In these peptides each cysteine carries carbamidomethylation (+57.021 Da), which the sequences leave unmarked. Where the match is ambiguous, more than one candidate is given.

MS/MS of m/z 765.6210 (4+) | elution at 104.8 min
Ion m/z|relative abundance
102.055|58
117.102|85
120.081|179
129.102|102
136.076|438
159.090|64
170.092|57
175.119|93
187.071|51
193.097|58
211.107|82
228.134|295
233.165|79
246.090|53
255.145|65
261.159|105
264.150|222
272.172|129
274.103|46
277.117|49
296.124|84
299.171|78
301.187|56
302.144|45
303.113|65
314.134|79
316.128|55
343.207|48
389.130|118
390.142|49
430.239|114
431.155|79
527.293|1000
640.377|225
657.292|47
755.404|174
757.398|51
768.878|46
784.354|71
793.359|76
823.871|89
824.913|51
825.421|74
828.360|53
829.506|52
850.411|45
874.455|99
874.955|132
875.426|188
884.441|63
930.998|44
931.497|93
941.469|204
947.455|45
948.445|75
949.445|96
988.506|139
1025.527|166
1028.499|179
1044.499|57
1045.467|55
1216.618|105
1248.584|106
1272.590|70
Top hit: VQAENDFGKGPEPDTIIGYSGEDLPSAPR, 0.99
Modifications: none
Theoretical neutral mass: 3058.4520 Da
Error: +1.0 ppm
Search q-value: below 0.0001
Neutral mass: 3058.455 Da
Interpreted peaks: 102.06 = imm(E), 120.08 = imm(F), 136.08 = imm(Y), 175.12 = y(1), 187.07 = internal-GE, 211.11 = b(2)-NH3, 228.13 = b(2), 255.15 = y(2)-NH3, 264.15 = y(5)^2+, 272.17 = y(2), 274.10 = internal-SGE, 296.12 = internal-PDT-H2O, 299.17 = b(3), 314.13 = internal-PDT, 343.21 = y(3), 389.13 = internal-SGED, 430.24 = y(4), 527.29 = y(5), 640.38 = y(6), 755.40 = y(7), 784.35 = b(15)-H2O^2+, 793.36 = b(15)^2+, 884.44 = y(8), 941.47 = y(9), 1028.50 = y(10), 1248.58 = y(12), 1272.59 = b(12)

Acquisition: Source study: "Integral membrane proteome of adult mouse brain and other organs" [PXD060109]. Species of origin: Mus musculus. Experimental condition: genotype: wild type; material: forebrain; extract: integral membrane fraction (carbonate-extracted); time: adult. Proteins were digested with trypsin.